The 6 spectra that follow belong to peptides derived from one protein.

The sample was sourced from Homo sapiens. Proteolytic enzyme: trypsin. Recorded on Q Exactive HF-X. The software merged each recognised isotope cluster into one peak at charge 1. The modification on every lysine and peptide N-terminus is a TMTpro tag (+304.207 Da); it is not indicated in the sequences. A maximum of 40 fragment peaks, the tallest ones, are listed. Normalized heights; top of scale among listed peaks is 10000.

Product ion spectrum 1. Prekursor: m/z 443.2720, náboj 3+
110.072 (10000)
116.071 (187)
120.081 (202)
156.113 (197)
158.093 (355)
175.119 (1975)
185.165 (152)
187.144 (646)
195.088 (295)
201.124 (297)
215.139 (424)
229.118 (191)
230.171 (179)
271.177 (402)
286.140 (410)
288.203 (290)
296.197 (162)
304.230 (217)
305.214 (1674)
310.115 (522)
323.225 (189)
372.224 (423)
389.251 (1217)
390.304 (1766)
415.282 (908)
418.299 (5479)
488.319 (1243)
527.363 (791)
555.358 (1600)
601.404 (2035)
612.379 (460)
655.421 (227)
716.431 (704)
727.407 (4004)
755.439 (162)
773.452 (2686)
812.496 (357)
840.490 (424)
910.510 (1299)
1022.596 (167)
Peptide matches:
  LHGDLVTIR | 99%
Assigned peaks:
110.072 (10000) immonium H
116.071 (187) ?
120.081 (202) ?
156.113 (197) ?
158.093 (355) y1-NH3
175.119 (1975) y1
185.165 (152) ?
187.144 (646) internal TI-CO
195.088 (295) internal HG
201.124 (297) internal VT
215.139 (424) internal TI
229.118 (191) internal DL
230.171 (179) ?
271.177 (402) y2-NH3
286.140 (410) internal GDL
288.203 (290) y2
296.197 (162) ?
304.230 (217) ?
305.214 (1674) tag ion
310.115 (522) internal HGD
323.225 (189) ?
372.224 (423) y3-NH3
389.251 (1217) y3
390.304 (1766) a1
415.282 (908) ?
418.299 (5479) b1
488.319 (1243) y4
527.363 (791) a2
555.358 (1600) b2
601.404 (2035) y5
612.379 (460) b3
655.421 (227) ?
716.431 (704) y6
727.407 (4004) b4
755.439 (162) y7-H2O
773.452 (2686) y7
812.496 (357) a5
840.490 (424) b5
910.510 (1299) y8
1022.596 (167) b7-H2O

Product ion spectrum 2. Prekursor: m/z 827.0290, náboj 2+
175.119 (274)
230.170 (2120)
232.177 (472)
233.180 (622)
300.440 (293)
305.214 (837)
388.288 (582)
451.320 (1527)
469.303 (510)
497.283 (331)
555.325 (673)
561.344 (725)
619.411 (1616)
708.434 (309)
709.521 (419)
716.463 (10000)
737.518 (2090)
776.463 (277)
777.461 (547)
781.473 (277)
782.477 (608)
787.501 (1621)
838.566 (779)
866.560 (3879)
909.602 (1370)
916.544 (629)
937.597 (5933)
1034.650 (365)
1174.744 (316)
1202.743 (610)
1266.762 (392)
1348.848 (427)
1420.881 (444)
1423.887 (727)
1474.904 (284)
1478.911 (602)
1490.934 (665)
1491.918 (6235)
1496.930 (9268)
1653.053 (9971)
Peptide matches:
  KEAPPAK | 99%
Assigned peaks:
175.119 (274) ?
230.170 (2120) ?
232.177 (472) ?
233.180 (622) ?
300.440 (293) ?
305.214 (837) tag ion
388.288 (582) ?
451.320 (1527) y1
469.303 (510) ?
497.283 (331) ?
555.325 (673) ?
561.344 (725) ?
619.411 (1616) y3
708.434 (309) ?
709.521 (419) a1
716.463 (10000) y4
737.518 (2090) b1
776.463 (277) ?
777.461 (547) ?
781.473 (277) ?
782.477 (608) ?
787.501 (1621) y5
838.566 (779) a2
866.560 (3879) b2
909.602 (1370) a3
916.544 (629) y6
937.597 (5933) b3
1034.650 (365) b4
1174.744 (316) a6
1202.743 (610) b6
1266.762 (392) ?
1348.848 (427) ?
1420.881 (444) ?
1423.887 (727) ?
1474.904 (284) ?
1478.911 (602) ?
1490.934 (665) ?
1491.918 (6235) ?
1496.930 (9268) ?
1653.053 (9971) prec

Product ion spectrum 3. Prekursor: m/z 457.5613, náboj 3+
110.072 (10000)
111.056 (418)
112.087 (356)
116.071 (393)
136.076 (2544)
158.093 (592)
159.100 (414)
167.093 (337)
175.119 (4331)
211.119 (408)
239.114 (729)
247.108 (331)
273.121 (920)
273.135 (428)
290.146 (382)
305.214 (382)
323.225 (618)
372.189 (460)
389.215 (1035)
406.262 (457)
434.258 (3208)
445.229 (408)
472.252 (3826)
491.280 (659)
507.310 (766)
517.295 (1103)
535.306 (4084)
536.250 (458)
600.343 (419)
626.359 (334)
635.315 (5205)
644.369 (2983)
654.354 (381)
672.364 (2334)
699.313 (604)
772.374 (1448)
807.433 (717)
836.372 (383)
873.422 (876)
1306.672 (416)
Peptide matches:
  ETHYM[Oxidation]VDR | 99%
Assigned peaks:
110.072 (10000) immonium H
111.056 (418) ?
112.087 (356) immonium R-NH3
116.071 (393) ?
136.076 (2544) immonium Y
158.093 (592) y1-NH3
159.100 (414) ?
167.093 (337) ?
175.119 (4331) y1
211.119 (408) internal TH-CO
239.114 (729) internal TH
247.108 (331) ?
273.121 (920) y2-NH3
273.135 (428) ?
290.146 (382) y2
305.214 (382) tag ion
323.225 (618) ?
372.189 (460) y3-NH3
389.215 (1035) y3
406.262 (457) a1
434.258 (3208) b1
445.229 (408) ?
472.252 (3826) y4-CH4SO
491.280 (659) ?
507.310 (766) a2
517.295 (1103) b2-H2O
535.306 (4084) b2
536.250 (458) y4
600.343 (419) ?
626.359 (334) ?
635.315 (5205) y5-CH4SO
644.369 (2983) a3
654.354 (381) b3-H2O
672.364 (2334) b3
699.313 (604) y5
772.374 (1448) y6-CH4SO
807.433 (717) ?
836.372 (383) y6
873.422 (876) y7-CH4SO
1306.672 (416) ?

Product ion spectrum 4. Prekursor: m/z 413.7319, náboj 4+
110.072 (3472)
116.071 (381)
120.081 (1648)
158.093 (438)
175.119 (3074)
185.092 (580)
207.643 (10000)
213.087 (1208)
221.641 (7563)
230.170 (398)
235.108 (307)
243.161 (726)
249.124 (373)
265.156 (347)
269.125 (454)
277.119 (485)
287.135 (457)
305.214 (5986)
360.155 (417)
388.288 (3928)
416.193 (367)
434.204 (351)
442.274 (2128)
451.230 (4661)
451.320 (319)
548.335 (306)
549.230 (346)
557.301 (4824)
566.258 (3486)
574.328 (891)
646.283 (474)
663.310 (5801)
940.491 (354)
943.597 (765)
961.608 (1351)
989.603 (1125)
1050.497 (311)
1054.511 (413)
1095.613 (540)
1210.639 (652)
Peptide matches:
  HDKPDFER | 99%
Assigned peaks:
110.072 (3472) immonium H
116.071 (381) ?
120.081 (1648) immonium F
158.093 (438) y1-NH3
175.119 (3074) y1
185.092 (580) internal PD-CO
207.643 (10000) ?
213.087 (1208) internal PD
221.641 (7563) b1 2+
230.170 (398) ?
235.108 (307) ?
243.161 (726) ?
249.124 (373) internal FE-CO
265.156 (347) ?
269.125 (454) ?
277.119 (485) internal FE
287.135 (457) y2-NH3
305.214 (5986) tag ion
360.155 (417) internal PDF
388.288 (3928) ?
416.193 (367) ?
434.204 (351) y3-NH3
442.274 (2128) b1
451.230 (4661) y3
451.320 (319) ?
548.335 (306) internal DK
549.230 (346) y4-NH3
557.301 (4824) b2
566.258 (3486) y4
574.328 (891) ?
646.283 (474) y5-NH3
663.310 (5801) y5
940.491 (354) ?
943.597 (765) ?
961.608 (1351) a3
989.603 (1125) b3
1050.497 (311) ?
1054.511 (413) ?
1095.613 (540) y6
1210.639 (652) y7

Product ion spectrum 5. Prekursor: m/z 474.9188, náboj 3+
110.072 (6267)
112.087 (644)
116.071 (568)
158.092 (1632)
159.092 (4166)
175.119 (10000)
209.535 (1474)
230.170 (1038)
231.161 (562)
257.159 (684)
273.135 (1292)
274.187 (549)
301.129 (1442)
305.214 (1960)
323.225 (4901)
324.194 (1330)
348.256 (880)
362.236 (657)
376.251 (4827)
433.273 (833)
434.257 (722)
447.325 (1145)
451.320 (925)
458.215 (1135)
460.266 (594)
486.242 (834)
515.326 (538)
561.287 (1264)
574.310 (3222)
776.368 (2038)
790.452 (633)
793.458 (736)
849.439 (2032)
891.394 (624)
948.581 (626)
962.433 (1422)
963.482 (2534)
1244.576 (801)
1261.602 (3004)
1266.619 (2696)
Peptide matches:
  RADSDNWVR | 99%
Assigned peaks:
110.072 (6267) ?
112.087 (644) immonium R-NH3
116.071 (568) ?
158.092 (1632) y1-NH3
159.092 (4166) immonium W
175.119 (10000) y1
209.535 (1474) ?
230.170 (1038) ?
231.161 (562) b1 2+
257.159 (684) y2-NH3
273.135 (1292) internal NW-CO
274.187 (549) y2
301.129 (1442) internal NW
305.214 (1960) tag ion
323.225 (4901) ?
324.194 (1330) b3 2+
348.256 (880) ?
362.236 (657) ?
376.251 (4827) ?
433.273 (833) ?
434.257 (722) ?
447.325 (1145) ?
451.320 (925) ?
458.215 (1135) ?
460.266 (594) y3
486.242 (834) ?
515.326 (538) b2-NH3
561.287 (1264) ?
574.310 (3222) y4
776.368 (2038) y6
790.452 (633) ?
793.458 (736) ?
849.439 (2032) b5
891.394 (624) y7
948.581 (626) ?
962.433 (1422) y8
963.482 (2534) b6
1244.576 (801) ?
1261.602 (3004) ?
1266.619 (2696) ?

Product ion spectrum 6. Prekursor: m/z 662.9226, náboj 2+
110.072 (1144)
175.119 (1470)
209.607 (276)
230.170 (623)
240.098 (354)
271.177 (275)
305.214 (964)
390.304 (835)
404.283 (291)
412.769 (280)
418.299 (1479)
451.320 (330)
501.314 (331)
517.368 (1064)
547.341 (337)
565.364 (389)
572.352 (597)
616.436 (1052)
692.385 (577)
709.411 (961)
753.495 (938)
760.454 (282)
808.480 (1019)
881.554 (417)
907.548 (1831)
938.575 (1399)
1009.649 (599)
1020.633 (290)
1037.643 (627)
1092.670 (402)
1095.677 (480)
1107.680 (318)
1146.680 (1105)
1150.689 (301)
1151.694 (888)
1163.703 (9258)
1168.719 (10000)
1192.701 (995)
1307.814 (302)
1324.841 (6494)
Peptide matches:
  IVVHAGGVIR | 99%
Assigned peaks:
110.072 (1144) immonium H
175.119 (1470) y1
209.607 (276) ?
230.170 (623) ?
240.098 (354) ?
271.177 (275) y2-NH3
305.214 (964) tag ion
390.304 (835) a1
404.283 (291) ?
412.769 (280) b5 2+
418.299 (1479) b1
451.320 (330) ?
501.314 (331) y5
517.368 (1064) b2
547.341 (337) ?
565.364 (389) ?
572.352 (597) y6
616.436 (1052) b3
692.385 (577) y7-NH3
709.411 (961) y7
753.495 (938) b4
760.454 (282) ?
808.480 (1019) y8
881.554 (417) b6
907.548 (1831) y9
938.575 (1399) b7
1009.649 (599) a8
1020.633 (290) ?
1037.643 (627) b8
1092.670 (402) ?
1095.677 (480) ?
1107.680 (318) ?
1146.680 (1105) ?
1150.689 (301) ?
1151.694 (888) ?
1163.703 (9258) ?
1168.719 (10000) ?
1192.701 (995) ?
1307.814 (302) ?
1324.841 (6494) prec

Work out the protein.
Titin (TTN, Q8WZ42).